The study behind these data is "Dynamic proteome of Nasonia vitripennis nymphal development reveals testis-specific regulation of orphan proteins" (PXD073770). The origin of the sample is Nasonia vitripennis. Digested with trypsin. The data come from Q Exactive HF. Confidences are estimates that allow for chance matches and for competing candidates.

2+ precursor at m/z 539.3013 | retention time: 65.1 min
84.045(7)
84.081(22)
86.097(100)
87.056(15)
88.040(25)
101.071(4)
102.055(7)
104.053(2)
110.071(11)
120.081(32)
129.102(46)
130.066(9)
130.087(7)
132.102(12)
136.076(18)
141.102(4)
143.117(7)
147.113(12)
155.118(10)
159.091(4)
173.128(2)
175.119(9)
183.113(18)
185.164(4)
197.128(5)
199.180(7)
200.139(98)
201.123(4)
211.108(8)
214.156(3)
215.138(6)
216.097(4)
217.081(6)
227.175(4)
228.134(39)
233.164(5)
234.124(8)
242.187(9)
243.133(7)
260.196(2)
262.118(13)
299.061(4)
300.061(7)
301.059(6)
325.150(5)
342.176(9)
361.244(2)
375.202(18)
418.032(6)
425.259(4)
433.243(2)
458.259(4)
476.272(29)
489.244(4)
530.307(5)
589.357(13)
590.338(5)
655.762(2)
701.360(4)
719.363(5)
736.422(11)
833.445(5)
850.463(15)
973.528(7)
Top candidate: NLNFIKSEL
How sure: confident
Modified residues: none
Chemical formula: C49H80N12O15
Monoisotopic mass: 1076.5866 Da
Error: +1.3 ppm
Bond coverage: 5 of 8
From protein: Peptidase S1 domain-containing protein (100114610, A0A7M7IQW6)
Protein positions: 254-262
Interpreted peaks: 84.045 = immonium E-H2O; 84.081 = immonium K-NH3; 86.097 = immonium L/I; 87.056 = a1; 102.055 = immonium E; 120.081 = immonium F; 132.102 = y1; 200.139 = a2; 211.108 = b2-NH3; 217.081 = SE internal; 228.134 = b2; 234.124 = NF-CO internal; 242.187 = IK internal; 243.133 = y2-H2O; 262.118 = NF internal; 325.150 = b3-NH3; 342.176 = b3; 375.202 = LNF internal; 458.259 = y4-H2O; 476.272 = y4; 489.244 = b4; 589.357 = y5; 736.422 = y6; 833.445 = y7-NH3; 850.463 = y7